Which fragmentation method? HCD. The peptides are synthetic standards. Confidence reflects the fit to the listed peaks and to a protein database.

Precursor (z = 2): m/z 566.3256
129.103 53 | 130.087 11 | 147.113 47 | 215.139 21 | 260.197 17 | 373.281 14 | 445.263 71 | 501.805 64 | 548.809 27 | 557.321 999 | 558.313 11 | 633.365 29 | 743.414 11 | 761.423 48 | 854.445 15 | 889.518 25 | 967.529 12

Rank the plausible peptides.
ELKQMELIK
Posterior probability: 0.99
Close rivals: none

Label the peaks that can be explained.
y1-H2O 129.103
y1-NH3 130.087
y1 147.113
a2 215.139
y2 260.197
y3 373.281
y7^2 445.263
y8^2 501.805
parent-H2O^2 557.321
y5 633.365
y6-H2O 743.414
y6 761.423
b7-H2O 854.445
y7 889.518
b8-H2O 967.529

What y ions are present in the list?
y1, y2, y3, y5, y6, y7 and y8.